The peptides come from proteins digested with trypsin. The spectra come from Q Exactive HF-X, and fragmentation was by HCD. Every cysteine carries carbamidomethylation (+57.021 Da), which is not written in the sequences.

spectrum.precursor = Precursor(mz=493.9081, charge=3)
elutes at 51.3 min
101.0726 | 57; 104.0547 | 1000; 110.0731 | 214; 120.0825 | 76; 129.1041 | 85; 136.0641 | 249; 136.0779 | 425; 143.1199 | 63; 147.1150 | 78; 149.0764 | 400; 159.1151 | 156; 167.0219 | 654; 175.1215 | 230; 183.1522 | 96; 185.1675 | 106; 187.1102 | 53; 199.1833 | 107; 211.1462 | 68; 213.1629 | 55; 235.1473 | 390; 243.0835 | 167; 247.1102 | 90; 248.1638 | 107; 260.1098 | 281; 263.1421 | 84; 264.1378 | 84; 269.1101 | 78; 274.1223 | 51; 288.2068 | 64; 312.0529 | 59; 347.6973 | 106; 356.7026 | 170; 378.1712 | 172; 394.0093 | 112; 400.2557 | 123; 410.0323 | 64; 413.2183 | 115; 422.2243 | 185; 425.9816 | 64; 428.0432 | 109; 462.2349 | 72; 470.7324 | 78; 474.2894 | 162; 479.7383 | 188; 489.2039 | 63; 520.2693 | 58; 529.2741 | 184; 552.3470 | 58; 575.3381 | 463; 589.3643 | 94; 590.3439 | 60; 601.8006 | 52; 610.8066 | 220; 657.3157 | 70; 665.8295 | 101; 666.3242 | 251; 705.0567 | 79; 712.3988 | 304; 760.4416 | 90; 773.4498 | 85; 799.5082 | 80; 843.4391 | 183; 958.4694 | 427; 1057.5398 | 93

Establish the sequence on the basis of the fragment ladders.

The precursor, m/z 493.9081 with charge state 3+, has neutral mass 1478.702 Da.

y ladder from the C-terminus, baseline water + proton = 19.018:
y1 175.1215: +156.1037 = R
y2 288.2068: +113.0853 = L/I
y3 474.2894: +186.0826 = W
y4 575.3381: +101.0487 = T
y5 712.3988: +137.0607 = H
y6 843.4391: +131.0403 = M
y7 958.4694: +115.0303 = D
y8 1057.5398: +99.0704 = V
Remainder from the last y ion to MH+: 422.17 = an unread stretch

Sequence with mass gaps: <422.17>VDMHTWLR. L = Leu or Ile.

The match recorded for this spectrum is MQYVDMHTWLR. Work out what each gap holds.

Gap 422.17 -> MQY (422.162)
Calculated mass 1478.680 Da; observed 1478.702 Da.

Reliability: almost certain
Fragment ions: y1 = 175.1215, y2 = 288.2068, y3 = 474.2894, y4 = 575.3381, y5 = 712.3988, y5++ = 356.7026, y6 = 843.4391, y6++ = 422.2243, y7 = 958.4694, y7++ = 479.7383, y8 = 1057.5398, y8++ = 529.2741, y9++ = 610.8066, b2 = 260.1098, y5-H2O++ = 347.6973, y6-H2O++ = 413.2183, y7-H2O++ = 470.7324, y8-H2O++ = 520.2693, y9-H2O++ = 601.8006, y10-H2O++ = 665.8295, y10-NH3++ = 666.3242, b2-NH3 = 243.0835, int YV-CO = 235.1473, int YV = 263.1421, int MH = 269.1101, int YVD = 378.1712, Q immonium = 101.0726, M immonium = 104.0547, H immonium = 110.0731, Y immonium = 136.0779